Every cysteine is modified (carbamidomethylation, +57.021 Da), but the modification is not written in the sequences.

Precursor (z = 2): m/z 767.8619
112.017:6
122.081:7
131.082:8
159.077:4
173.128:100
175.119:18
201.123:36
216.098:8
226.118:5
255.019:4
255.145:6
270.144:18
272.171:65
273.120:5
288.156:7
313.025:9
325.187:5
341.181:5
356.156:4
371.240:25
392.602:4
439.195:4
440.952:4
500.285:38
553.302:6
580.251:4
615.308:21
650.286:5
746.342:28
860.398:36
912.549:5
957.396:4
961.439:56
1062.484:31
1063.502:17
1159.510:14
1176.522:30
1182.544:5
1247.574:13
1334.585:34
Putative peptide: TVSANTTNMDEVPR
Chance of being right: 99%
Modifications: none; Molecular formula: C61H103N19O25S; Theoretical neutral mass: 1533.7093 Da; Mass error: -0.0 ppm; Bonds covered: 12 of 13; Species: Homo sapiens; Order not shown by the fragments: T1-V2
Explained peaks: internal-SA-CO (131.082), internal-SA (159.077), a2 (173.128), y1 (175.119), b2 (201.123), internal-NT (216.098), y2-NH3 (255.145), b3-H2O (270.144), y2 (272.171), internal-SAN (273.120), b3 (288.156), b4-H2O (341.181), y3 (371.240), y4 (500.285), y10-NH3++ (580.251), y5 (615.308), y6 (746.342), y7 (860.398), y8 (961.439), y9 (1062.484), y10-NH3 (1159.510), y10 (1176.522), y11 (1247.574), y12 (1334.585)

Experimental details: The sample comes from Homo sapiens. MS2 fragmentation method: HCD.